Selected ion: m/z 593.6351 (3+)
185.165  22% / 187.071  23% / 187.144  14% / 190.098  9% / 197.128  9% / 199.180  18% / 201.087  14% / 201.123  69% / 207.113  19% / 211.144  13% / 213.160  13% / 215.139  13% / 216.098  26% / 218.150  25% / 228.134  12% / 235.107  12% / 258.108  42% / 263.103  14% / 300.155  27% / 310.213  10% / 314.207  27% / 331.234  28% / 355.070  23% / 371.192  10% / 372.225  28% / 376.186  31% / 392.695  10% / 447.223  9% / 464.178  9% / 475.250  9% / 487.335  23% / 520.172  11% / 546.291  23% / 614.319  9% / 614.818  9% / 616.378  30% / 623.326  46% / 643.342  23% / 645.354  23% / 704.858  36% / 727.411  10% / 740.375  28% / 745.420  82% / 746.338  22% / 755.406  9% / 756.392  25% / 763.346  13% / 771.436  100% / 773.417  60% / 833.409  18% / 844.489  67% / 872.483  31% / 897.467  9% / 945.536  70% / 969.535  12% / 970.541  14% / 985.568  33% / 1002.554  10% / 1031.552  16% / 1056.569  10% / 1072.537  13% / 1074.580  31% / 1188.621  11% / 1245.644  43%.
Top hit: ADLTSGDIAALAETM[+15.9949]KR
Match confidence: 60%
Other contenders: none
Annotation:
y6++	376.186
y14++	740.375
b2	187.071
b3	300.155
Likely also present: TVLVQVADNVK/2 at m/z 593.35, with b2 201.123, b3 314.207, y4 475.250, y5 546.291, y6 645.354, y7 773.417, y8 872.483, y9 985.568

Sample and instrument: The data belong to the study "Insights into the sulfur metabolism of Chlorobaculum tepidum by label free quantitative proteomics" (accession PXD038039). Species sampled: Chlorobaculum tepidum TLS. Conditions of this sample: material: whole cell lysate; time: 40 hours post incubation. Proteins were digested with trypsin. MS/MS fragmentation: HCD.